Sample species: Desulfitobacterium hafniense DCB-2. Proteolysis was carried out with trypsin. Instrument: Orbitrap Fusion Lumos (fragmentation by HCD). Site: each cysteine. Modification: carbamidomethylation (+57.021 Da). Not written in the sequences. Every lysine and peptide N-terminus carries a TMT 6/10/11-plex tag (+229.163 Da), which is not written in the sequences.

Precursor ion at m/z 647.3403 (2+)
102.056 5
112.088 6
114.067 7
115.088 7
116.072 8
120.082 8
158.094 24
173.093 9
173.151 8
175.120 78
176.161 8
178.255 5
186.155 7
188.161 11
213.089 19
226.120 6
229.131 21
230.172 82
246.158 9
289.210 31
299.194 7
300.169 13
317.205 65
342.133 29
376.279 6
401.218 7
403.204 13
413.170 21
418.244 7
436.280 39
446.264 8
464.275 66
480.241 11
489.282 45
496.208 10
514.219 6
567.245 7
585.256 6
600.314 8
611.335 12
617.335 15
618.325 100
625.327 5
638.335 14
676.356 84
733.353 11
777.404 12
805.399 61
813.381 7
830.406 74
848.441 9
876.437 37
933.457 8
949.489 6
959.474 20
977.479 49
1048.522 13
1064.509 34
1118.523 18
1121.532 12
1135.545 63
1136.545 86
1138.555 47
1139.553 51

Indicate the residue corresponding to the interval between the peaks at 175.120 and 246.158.
A difference of 71.038 is observed; it matches alanine (A), residue mass 71.037.

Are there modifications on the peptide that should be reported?
Nope.

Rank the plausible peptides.
* SFPDEATAAR [secure]

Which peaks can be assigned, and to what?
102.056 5 imm(E)
112.088 6 imm(R-NH3)
114.067 7 ?
115.088 7 ?
116.072 8 ?
120.082 8 imm(F)
158.094 24 y1-NH3
173.093 9 internal AT
173.151 8 ?
175.120 78 y1
176.161 8 ?
178.255 5 ?
186.155 7 ?
188.161 11 ?
213.089 19 internal PD
226.120 6 ?
229.131 21 y2-NH3
230.172 82 whole tag
246.158 9 y2
289.210 31 a1
299.194 7 ?
300.169 13 y3-NH3
317.205 65 b1
342.133 29 internal PDE
376.279 6 ?
401.218 7 y4-NH3
403.204 13 ?
413.170 21 internal PDEA
418.244 7 y4
436.280 39 a2
446.264 8 b2-H2O
464.275 66 b2
480.241 11 y9-H2O++
489.282 45 y5
496.208 10 ?
514.219 6 internal PDEAT
567.245 7 ?
585.256 6 internal PDEATA
600.314 8 y6-H2O
611.335 12 ?
617.335 15 ?
618.325 100 y6
625.327 5 ?
638.335 14 precursor-H2O++
676.356 84 b4
733.353 11 y7
777.404 12 a5
805.399 61 b5
813.381 7 y8-NH3
830.406 74 y8
848.441 9 a6
876.437 37 b6
933.457 8 ?
949.489 6 a7
959.474 20 b7-H2O
977.479 49 b7
1048.522 13 b8
1064.509 34 ?
1118.523 18 ?
1121.532 12 ?
1135.545 63 ?
1136.545 86 ?
1138.555 47 ?
1139.553 51 ?